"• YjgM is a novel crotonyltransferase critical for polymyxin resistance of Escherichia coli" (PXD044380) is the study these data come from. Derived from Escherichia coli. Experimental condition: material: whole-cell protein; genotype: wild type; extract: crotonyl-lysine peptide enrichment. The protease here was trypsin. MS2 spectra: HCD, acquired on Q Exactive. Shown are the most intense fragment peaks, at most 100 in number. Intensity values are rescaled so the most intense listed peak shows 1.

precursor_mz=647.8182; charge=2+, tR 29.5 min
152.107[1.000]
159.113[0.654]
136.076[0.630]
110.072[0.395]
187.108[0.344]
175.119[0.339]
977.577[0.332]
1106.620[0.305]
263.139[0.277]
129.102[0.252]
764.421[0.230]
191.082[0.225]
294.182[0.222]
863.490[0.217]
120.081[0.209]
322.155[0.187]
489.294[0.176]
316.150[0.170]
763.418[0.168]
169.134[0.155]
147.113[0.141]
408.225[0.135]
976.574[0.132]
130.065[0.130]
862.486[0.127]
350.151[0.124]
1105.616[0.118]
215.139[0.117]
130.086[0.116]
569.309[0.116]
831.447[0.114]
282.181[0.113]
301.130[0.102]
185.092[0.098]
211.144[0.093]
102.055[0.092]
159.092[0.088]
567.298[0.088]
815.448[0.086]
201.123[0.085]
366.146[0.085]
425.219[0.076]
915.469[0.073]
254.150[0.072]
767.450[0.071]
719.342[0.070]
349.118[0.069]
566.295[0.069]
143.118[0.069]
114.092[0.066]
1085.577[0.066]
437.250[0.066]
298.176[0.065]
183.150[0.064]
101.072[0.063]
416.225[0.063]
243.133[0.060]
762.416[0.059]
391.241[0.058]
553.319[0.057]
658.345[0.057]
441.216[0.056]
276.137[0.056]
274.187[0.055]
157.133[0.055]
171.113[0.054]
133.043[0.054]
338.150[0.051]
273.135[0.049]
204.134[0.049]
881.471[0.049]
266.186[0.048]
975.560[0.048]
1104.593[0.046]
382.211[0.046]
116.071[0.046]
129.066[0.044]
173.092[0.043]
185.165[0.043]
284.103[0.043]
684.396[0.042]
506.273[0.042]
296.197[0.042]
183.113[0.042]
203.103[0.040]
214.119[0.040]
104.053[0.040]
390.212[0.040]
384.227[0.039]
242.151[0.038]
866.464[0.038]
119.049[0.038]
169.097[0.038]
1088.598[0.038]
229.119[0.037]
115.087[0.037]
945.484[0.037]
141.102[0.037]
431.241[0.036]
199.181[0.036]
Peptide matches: {"YWNPK[Crotonyl]M[Oxidation]KPF": 0.40}
Annotated peaks:
104.05 → Imm-M
120.08 → Imm-F
136.08 → Imm-Y
159.09 → Imm-W
263.14 → y2+
322.16 → a2+
350.15 → b2+
384.23 → y6-CH4SO++
391.24 → y3+
416.23 → y6++
566.30 → y8++
767.45 → y6-CH4SO+
831.45 → y6+
945.48 → y7+